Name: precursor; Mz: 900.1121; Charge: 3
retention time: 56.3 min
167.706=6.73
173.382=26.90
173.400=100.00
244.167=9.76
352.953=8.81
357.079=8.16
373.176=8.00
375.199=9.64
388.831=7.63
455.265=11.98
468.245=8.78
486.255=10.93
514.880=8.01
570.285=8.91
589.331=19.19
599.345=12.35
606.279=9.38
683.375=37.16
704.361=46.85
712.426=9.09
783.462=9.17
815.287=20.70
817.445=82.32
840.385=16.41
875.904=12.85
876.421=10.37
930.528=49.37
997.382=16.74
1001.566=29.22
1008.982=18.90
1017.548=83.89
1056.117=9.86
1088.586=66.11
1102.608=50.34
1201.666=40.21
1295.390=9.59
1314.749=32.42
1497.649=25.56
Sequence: VGGVAADLPDGWEDDVTAIIDTIEAR
Probability: 90%
Modified residues: none; Matched intensity: 43%; Backbone bonds with an ion: 11 of 25; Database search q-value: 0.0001; Organism: Ferrimicrobium acidiphilum; Precursor neutral mass: 2697.314 Da; Order not fixed by the main ion series: V1-A6, P9-D15, T22-I23, E24-R26
Ion assignments:
167.706=6.73 ?
173.382=26.90 ?
173.400=100.00 ?
244.167=9.76 ?
352.953=8.81 ?
357.079=8.16 ?
373.176=8.00 ?
375.199=9.64 y3
388.831=7.63 ?
455.265=11.98 b6
468.245=8.78 ?
486.255=10.93 ?
514.880=8.01 ?
570.285=8.91 b7
589.331=19.19 y5
599.345=12.35 ?
606.279=9.38 ?
683.375=37.16 b8
704.361=46.85 y6
712.426=9.09 ?
783.462=9.17 ?
815.287=20.70 ?
817.445=82.32 y7
840.385=16.41 ?
875.904=12.85 ?
876.421=10.37 ?
930.528=49.37 y8
997.382=16.74 ?
1001.566=29.22 y9
1008.982=18.90 ?
1017.548=83.89 ?
1056.117=9.86 ?
1088.586=66.11 ?
1102.608=50.34 y10
1201.666=40.21 y11
1295.390=9.59 ?
1314.749=32.42 ?
1497.649=25.56 b15
Further peaks fit a co-eluting peptide: LDASVLLAPIMGFIDPK (2+, m/z 900.50): y2 = 244.167 | b5 = 486.255 | b6 = 599.345 | b7 = 712.426 | b8 = 783.462 | y9 = 1017.548 | y10 = 1088.586 | y12 = 1314.749

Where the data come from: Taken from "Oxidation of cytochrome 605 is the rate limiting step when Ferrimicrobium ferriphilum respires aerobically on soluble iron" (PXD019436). Derived from Ferrimicrobium acidiphilum DSM 19497. Sample conditions: run type: fraction series; strain: DSM 19497; material: cells; fraction: basic reverse phase fraction 09. Digestion enzyme: trypsin. Spectra from Orbitrap Fusion, fragmentation method HCD.